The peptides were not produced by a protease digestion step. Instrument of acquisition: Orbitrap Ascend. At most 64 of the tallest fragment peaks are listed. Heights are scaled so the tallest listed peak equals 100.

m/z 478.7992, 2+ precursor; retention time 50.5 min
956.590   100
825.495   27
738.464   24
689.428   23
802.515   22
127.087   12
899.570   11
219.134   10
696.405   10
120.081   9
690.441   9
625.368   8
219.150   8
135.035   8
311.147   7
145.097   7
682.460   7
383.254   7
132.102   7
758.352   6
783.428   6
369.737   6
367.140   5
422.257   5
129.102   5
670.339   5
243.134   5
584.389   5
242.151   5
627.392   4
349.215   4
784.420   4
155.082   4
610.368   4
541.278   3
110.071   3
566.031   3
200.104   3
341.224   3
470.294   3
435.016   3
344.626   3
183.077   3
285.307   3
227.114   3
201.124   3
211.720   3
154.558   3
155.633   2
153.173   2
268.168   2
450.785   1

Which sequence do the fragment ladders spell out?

Neutral mass 955.584 Da (precursor m/z 478.7992, 2+).

The y series goes from the C-terminus, and its starting value is water plus a proton (19.018):
y1 132.102: +113.084 = L/I
y2 219.134: +87.032 = S
y ion 689.428: +470.294 = a gap, left open
y ion 802.515: +113.087 = L/I
y ion 899.570: +97.055 = P
Gap from the last y ion to MH+: 57.02 = G

We read the b series from the N-terminus, starting from a proton (1.007):
b2 155.082: +154.075 = a gap that fits G + P (order open)
b3 268.168: +113.086 = L/I
b ion 610.368: +342.200 = a gap that fits R + W (order open)
b ion 738.464: +128.096 = K
b ion 825.495: +87.031 = S
How far from the last b ion to MH+ minus water? 113.09 = L/I

Sequence with mass gaps: GPL{342.200}KSL. Leu and Ile weigh the same, so both are written L.

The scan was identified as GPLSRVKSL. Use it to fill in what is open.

342.200 Da is SRV, whose residues add up to 342.202.
The whole peptide comes to 955.581 Da, against 955.584 measured.

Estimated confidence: firm, 99%
Matched peaks: 127.087 [a2]; 132.102 [y1]; 155.082 [b2]; 201.124 [y2-H2O]; 219.134 [y2]; 268.168 [b3]; 369.737 [b7²⁺]; 584.389 [y5-H2O]; 610.368 [b6]; 689.428 [y6]; 738.464 [b7]; 802.515 [y7]; 825.495 [b8]; 899.570 [y8]; 956.590 [p]